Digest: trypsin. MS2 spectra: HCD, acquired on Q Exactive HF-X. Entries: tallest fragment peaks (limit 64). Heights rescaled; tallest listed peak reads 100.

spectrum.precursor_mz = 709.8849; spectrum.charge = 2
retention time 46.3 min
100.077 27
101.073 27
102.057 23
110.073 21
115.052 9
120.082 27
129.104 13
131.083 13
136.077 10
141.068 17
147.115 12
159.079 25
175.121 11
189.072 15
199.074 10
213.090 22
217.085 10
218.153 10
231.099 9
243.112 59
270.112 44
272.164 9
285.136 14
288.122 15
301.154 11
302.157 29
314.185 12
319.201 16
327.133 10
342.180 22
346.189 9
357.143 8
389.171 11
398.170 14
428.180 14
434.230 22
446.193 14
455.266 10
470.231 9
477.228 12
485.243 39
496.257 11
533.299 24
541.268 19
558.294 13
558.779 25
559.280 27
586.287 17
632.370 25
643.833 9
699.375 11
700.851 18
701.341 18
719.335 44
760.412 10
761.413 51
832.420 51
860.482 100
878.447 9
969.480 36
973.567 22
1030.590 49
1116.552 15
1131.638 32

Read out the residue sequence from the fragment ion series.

Taking the precursor at m/z 709.8849 with its charge of 2+, we get a neutral mass of 1417.755 Da.

y ladder, read from the C-terminal end, beginning with water plus a proton (19.018):
y1 147.115: +128.097 = K
y2 218.153: +71.038 = A
y3 319.201: +101.048 = T
y4 434.230: +115.029 = D
y5 533.299: +99.069 = V
y6 632.370: +99.071 = V
y7 761.413: +129.043 = E
y8 860.482: +99.069 = V
y9 973.567: +113.085 = L/I
y10 1030.590: +57.023 = G
y11 1131.638: +101.048 = T
Last y ion to MH+: 287.12 = maybe M + R, or T + W; order not shown

b ladder (N-terminus first), start = proton (1.007):
b2 159.079: +158.072 = maybe A + S, or G + T; order not shown
b3 288.122: +129.043 = E
b4 389.171: +101.049 = T
b5 446.193: +57.022 = G
b6 559.280: +113.087 = L/I

These steps get as far as [158.072]ETGLVEVVDTAK, leaving the gaps open. L = Leu or Ile.

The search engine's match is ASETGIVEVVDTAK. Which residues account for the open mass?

158.072: AS, 158.069 by calculation
The peptide's calculated mass is 1417.730 Da.

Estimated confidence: 0.99
Annotation: {"Imm-E": 102.057, "y1-18": 129.104, "a2": 131.083, "b2-18": 141.068, "y1": 147.115, "b2": 159.079, "int. SE-18": 199.074, "int. ET-18": 213.090, "int. SE": 217.085, "y2": 218.153, "int. ET": 231.099, "b3-18": 270.112, "int. TGI": 272.164, "b3": 288.122, "y3": 319.201, "b4": 389.171, "b5-18": 428.180, "y4": 434.230, "b5": 446.193, "y5": 533.299, "b6-18": 541.268, "b6": 559.280, "y6": 632.370, "y7": 761.413, "y8": 860.482, "y9": 973.567, "y10": 1030.590, "y11": 1131.638}
Another precursor seems to contribute: MGIFHLNQMGNR, 2+, precursor 709.35. Ions: y1 175.121, b2 189.072, b3 302.157, y3 346.189, y4 477.228, b5 586.287, b6 699.375, y6 719.335, y7 832.420, y8 969.480, y9 1116.552